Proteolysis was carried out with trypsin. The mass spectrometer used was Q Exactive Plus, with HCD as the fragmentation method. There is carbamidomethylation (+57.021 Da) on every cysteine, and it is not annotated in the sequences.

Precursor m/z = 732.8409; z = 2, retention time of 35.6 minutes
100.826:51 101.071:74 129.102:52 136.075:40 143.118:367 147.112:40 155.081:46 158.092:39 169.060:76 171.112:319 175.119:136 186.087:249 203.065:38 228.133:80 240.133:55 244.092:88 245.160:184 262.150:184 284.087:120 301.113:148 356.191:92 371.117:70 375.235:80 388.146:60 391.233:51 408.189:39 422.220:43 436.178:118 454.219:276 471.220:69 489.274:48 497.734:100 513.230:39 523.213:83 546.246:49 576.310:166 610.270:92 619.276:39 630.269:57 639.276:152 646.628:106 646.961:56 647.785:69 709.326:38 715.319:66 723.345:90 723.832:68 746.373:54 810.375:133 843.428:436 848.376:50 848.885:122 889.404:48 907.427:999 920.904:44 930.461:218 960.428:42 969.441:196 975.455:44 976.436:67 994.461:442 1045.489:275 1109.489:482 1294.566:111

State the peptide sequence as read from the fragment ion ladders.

The precursor has m/z 732.8409 and charge 2+, which gives a neutral mass of 1463.667 Da.

y series, C-terminal end first, starting from the mass of water plus a proton (19.018):
y1 175.119: +156.101 = R
y2 262.150: +87.031 = S
y3 375.235: +113.085 = L/I
y4 489.274: +114.039 = N
y5 576.310: +87.036 = S
y6 723.345: +147.035 = M(+15.99)
y7 810.375: +87.030 = S
y8 907.427: +97.052 = P
y9 994.461: +87.034 = S
y10 1109.489: +115.028 = D
y12 1294.566: +185.077 = a gap that may be A + N, or G + Q (this step gives no order)
Last y -> MH+ (whole peptide): 170.11 = a gap that may be A + V, or G + L/I (this step gives no order)

Beginning at a proton (1.007), read the b ions from the N-terminus:
b2 171.112: +170.105 = a gap that may be A + V, or G + L/I (this step gives no order)
b3 228.133: +57.021 = G
b4 356.191: +128.058 = Q
b5 471.220: +115.029 = D

These steps get as far as [170.105]GQDSPSM[Oxidation]SNLSR, leaving the gaps open. Each L may be isoleucine.

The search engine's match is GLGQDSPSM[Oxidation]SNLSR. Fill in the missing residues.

Gap 170.105 -> GL (170.106)
Total: 1463.667 Da calculated, 1463.667 Da from the precursor.

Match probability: 0.99
Fragment ions: y8 at 907.427 | y10 at 1109.489 | y9 at 994.461 | y8-CH4SO at 843.428 | a2 at 143.118 | b2 at 171.112 | y8(2+) at 454.219 | y10-CH4SO at 1045.489 | internal GQ at 186.087 | y9-CH4SO at 930.461 | y2 at 262.150 | y5 at 576.310 | y12-NH3(2+) at 639.276 | internal GQD at 301.113 | y1 at 175.119 | y7 at 810.375 | y12 at 1294.566 | y9(2+) at 497.734 | y11-H2O(2+) at 610.270 | b4 at 356.191 | y6 at 723.345 | internal QD at 244.092 | y3 at 375.235 | b3 at 228.133 | immonium Q at 101.071 | b5 at 471.220 | y12(2+) at 647.785 | p-H2O(2+) at 723.832 | internal GQDS at 388.146 | y7-CH4SO at 746.373 | y10-H2O(2+) at 546.246 | y4 at 489.274 | y8-CH4SO(2+) at 422.220 | y11(2+) at 619.276 | y1-NH3 at 158.092 | internal DS at 203.065